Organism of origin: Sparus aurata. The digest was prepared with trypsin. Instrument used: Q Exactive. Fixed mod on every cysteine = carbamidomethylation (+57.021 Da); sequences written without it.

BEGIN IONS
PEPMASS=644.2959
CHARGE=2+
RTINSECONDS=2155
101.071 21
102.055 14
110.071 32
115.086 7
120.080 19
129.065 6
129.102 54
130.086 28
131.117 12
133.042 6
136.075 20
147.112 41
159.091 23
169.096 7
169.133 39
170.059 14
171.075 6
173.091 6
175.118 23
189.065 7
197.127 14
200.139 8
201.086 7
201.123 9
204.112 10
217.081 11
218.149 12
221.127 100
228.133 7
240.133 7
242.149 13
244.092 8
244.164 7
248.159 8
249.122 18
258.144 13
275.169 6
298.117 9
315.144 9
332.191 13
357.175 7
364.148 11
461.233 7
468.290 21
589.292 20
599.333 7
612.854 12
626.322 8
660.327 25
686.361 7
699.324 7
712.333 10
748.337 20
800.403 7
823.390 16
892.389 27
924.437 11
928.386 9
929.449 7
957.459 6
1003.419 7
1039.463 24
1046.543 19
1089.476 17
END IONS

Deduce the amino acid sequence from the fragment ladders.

In neutral form, the 2+ precursor at m/z 644.2959 has a mass of 1286.577 Da.

y ladder as read from the C-terminus, with water plus a proton (19.018) as the base:
y1 147.112: +128.094 = K
y2 275.169: +128.057 = Q
y3 332.191: +57.022 = G
y4 461.233: +129.042 = E
y ion 589.292: +128.059 = a gap that could be Q, or A + G
y ion 660.327: +71.035 = A
y ion 823.390: +163.063 = Y
y ion 924.437: +101.047 = T
y ion 1039.463: +115.026 = D
Subtracting the last y ion from MH+: 248.12 = a gap that could be F + T

b ladder, read from the N-terminal end, beginning with a proton (1.007):
b2 249.122: +248.115 = a gap that could be F + T
b3 364.148: +115.026 = D

Partial sequence: [gap 248.115]DTYA[gap 128.059]EGQK.

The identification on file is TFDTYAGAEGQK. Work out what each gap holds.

248.115 Da is TF, whose residues add up to 248.116.
128.059 Da is GA, whose residues add up to 128.059.
Whole peptide: calculated 1286.578 Da, measured 1286.577.

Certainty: 99%
Assignments:
147.112	y1
275.169	y2
332.191	y3
461.233	y4
589.292	y6
660.327	y7
823.390	y8
924.437	y9
1039.463	y10
249.122	b2
364.148	b3
129.102	y1-H2O
130.086	y1-NH3
258.144	y2-NH3
221.127	a2
101.071	immonium Q
102.055	immonium E
120.080	immonium F
136.075	immonium Y